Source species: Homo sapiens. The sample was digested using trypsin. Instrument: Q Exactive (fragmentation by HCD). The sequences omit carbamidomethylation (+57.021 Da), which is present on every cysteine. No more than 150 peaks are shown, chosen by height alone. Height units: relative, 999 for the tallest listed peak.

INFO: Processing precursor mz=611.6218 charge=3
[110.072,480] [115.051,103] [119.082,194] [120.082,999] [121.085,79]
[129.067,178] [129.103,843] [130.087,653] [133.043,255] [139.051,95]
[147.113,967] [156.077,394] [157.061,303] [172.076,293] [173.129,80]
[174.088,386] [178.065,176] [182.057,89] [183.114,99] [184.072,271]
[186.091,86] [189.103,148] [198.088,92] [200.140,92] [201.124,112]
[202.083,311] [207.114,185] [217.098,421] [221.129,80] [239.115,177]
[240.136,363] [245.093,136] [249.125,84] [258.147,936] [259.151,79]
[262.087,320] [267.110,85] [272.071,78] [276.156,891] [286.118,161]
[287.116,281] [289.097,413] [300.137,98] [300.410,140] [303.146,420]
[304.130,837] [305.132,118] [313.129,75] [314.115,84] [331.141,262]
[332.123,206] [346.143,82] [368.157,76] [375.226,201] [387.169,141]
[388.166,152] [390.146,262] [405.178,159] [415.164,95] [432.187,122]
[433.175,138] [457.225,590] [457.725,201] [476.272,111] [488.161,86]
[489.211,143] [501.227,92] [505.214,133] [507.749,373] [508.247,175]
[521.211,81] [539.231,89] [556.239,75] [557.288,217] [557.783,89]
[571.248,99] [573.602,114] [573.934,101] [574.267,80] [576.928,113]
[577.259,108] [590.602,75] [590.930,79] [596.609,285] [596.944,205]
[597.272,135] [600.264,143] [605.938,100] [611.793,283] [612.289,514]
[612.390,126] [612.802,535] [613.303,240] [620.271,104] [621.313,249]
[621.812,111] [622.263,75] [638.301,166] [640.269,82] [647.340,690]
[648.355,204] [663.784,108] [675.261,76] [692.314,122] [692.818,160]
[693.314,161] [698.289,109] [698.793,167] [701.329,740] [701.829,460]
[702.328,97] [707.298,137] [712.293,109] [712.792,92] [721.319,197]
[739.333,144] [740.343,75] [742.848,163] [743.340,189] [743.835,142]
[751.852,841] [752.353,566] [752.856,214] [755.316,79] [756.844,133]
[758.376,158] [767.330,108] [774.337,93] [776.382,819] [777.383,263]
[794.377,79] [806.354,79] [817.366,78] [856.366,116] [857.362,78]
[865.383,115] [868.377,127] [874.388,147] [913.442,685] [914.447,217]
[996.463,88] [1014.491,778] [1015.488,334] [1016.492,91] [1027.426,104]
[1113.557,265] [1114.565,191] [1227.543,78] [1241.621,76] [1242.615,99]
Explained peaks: 147.113 is y1, 276.156 is y2, 375.226 is y3, 476.272 is y4, 647.340 is y6, 776.382 is y7, 913.442 is y8, 457.225 is y8++, 1014.491 is y9, 507.749 is y9++, 1113.557 is y10, 557.288 is y10++, 1241.621 is y11, 621.313 is y11++, 701.329 is y12++, 742.848 is y13++, 573.602 is y15+++, 202.083 is b2, 432.187 is b4, 622.263 is b11++, 129.103 is y1-H2O, 130.087 is y1-NH3, 258.147 is y2-H2O, 758.376 is y7-H2O, 692.818 is y12-NH3++, 184.072 is b2-H2O, 331.141 is b3-H2O, 332.123 is b3-NH3, 415.164 is b4-NH3, 174.088 is a2, 605.938 is precursor-NH3+++, 173.129 is internal VT-CO, 183.114 is internal VT-H2O, 201.124 is internal VT, 239.115 is internal TH, 267.110 is internal HE, 289.097 is internal CQ, 368.157 is internal THE, 388.166 is internal CQV, 110.072 is immonium H, 120.082 is immonium F, 133.043 is immonium C(cam), 121.085 is immonium F M+1, 259.151 is y2-H2O M+1, 457.725 is y8++ M+1, 508.247 is y9++ M+1, 573.934 is y15+++ M+1, 574.267 is y15+++ M+2, 621.812 is y11++ M+1, 693.314 is y12-NH3++ M+1, 701.829 is y12++ M+1, 702.328 is y12++ M+2, 777.383 is y7 M+1, 914.447 is y8 M+1, 1015.488 is y9 M+1, 1016.492 is y9 M+2, 1114.565 is y10 M+1, 1242.615 is y11 M+1
Ranking:
1. NSFT(-18.01)CQVTHEGNTVEK (0.75)
2. NS(-18.01)FTCQVTHEGNTVEK (0.10)
The site of the modification is ambiguous.